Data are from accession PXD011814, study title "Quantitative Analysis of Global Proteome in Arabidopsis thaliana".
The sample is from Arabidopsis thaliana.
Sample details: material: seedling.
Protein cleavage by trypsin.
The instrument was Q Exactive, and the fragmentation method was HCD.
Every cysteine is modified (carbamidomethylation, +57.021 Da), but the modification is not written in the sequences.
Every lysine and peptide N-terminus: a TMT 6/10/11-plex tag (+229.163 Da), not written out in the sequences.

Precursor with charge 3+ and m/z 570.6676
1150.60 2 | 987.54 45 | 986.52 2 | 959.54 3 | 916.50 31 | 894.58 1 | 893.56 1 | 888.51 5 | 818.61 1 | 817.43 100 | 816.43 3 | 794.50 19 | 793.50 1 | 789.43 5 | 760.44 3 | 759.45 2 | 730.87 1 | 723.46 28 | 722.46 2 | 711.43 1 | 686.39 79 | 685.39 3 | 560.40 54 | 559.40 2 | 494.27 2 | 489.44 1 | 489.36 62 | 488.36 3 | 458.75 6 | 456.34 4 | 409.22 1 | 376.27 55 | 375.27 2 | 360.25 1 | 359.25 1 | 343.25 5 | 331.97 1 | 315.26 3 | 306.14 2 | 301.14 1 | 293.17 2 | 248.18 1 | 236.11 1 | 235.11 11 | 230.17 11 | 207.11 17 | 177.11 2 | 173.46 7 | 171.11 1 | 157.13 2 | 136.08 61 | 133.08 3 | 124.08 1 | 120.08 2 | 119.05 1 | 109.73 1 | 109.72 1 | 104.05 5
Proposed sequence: LIDDMVAYALK (confidence 99%)
Calculated mass: 1708.9839 Da | Matched intensity: 91% | Source protein: Cytosolic isocitrate dehydrogenase [NADP] (CICDH, Q9SRZ6) | Residues: 250-260 | Species: Arabidopsis thaliana | Residues the ladder does not order: none
Matched peaks: 104.05: imm(M); 136.08: imm(Y); 171.11: internal VA; 207.11: internal AY-CO; 230.17: whole tag; 235.11: internal AY; 236.11: internal AY iso1; 306.14: internal AYA; 315.26: a_1; 343.25: b_1; 359.25: y_1-NH3; 376.27: y_1; 456.34: b_2; 489.36: y_2; 560.40: y_3; 686.39: b_4; 723.46: y_4; 789.43: a_5; 794.50: y_5; 817.43: b_5; 888.51: a_6; 893.56: y_6; 916.50: b_6; 959.54: a_7; 987.54: b_7; 1150.60: b_8